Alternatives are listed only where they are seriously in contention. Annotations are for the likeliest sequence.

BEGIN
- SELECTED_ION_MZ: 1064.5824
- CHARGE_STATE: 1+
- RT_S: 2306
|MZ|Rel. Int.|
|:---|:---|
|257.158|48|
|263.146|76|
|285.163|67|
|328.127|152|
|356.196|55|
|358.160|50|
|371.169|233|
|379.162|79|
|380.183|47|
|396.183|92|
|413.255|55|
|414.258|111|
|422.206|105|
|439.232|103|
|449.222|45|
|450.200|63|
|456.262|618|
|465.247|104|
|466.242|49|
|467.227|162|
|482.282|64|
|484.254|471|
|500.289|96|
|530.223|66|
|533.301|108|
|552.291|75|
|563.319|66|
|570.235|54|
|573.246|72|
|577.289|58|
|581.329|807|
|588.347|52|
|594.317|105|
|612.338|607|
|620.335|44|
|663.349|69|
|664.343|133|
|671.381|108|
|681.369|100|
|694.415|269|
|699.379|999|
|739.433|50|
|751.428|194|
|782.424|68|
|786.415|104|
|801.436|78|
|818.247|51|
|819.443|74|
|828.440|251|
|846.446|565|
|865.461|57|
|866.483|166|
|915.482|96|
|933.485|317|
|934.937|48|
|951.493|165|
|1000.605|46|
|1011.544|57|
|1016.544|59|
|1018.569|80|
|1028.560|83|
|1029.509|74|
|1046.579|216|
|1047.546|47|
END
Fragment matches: {"y5+": 581.329, "y6+ +L": 694.415, "y7+ +G": 751.428, "y8+ +N": 865.461, "b4+": 371.169, "b5+ +L": 484.254, "b6+ +K": 612.338, "b7+ +S": 699.379, "b8+ +F": 846.446, "b9+ +S": 933.485, "y5-H2O+": 563.319, "b5-H2O+": 466.242, "b5-NH3+": 467.227, "b7-H2O+": 681.369, "b8-H2O+": 828.440, "b9-H2O+": 915.482, "a5+": 456.262, "a7+": 671.381, "parent-H2O+": 1046.579, "parent-NH3+": 1047.546, "internal-NGLK": 413.255}
Call: AQNGLKSFSI
Confidence in the match: 99%
Mods: none
Formula: C47H77N13O15
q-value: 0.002
Taxon: Homo sapiens
Residues whose order the peaks leave open: A1-Q2

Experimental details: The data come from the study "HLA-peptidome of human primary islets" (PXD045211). The origin of the sample is Homo sapiens. Sample details: material: pancreatic islets; clinical group: non-diabetic donor; treatment: none (untreated); extract: HLA class I-bound peptides (W6/32 immunoprecipitation). Digestion enzyme: none used. Data were collected on timsTOF SCP.